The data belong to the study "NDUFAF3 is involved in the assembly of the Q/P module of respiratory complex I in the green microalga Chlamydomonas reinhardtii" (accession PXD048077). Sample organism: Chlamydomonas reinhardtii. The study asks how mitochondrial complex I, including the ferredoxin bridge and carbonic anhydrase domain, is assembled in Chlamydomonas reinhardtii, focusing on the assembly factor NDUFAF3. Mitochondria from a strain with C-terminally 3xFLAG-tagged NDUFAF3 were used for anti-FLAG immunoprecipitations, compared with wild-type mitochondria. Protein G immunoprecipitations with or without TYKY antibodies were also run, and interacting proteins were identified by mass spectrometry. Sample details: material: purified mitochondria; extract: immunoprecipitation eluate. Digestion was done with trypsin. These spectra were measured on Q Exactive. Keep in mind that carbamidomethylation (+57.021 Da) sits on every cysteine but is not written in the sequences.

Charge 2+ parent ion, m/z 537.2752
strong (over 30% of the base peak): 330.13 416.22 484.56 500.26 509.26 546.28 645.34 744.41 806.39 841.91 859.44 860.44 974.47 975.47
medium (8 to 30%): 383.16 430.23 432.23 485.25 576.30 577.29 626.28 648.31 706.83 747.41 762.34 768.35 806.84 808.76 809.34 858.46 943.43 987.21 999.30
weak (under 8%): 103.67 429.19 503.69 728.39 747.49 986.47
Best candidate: VDN[+0.9840]VVNWAR
How sure: 99%
Mods: deamidation on N3 | Elemental formula: C47H72N14O15 | Error: +5.3 ppm | Explained intensity: 35% | Bond coverage: 6 of 8 | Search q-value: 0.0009 | Protein match: NADH:ubiquinone oxidoreductase subunit 10 (CHLRE_12g492300v5, Q6V9B0) | Species: Chlamydomonas reinhardtii | Observed mass: 1072.536 Da | Order taken from the database: W7-R9
Peak assignments: {"330.13": "b3", "429.19": "b4", "430.23": "y7^2", "432.23": "y3", "546.28": "y4", "645.34": "y5", "744.41": "y6", "859.44": "y7", "974.47": "y8"}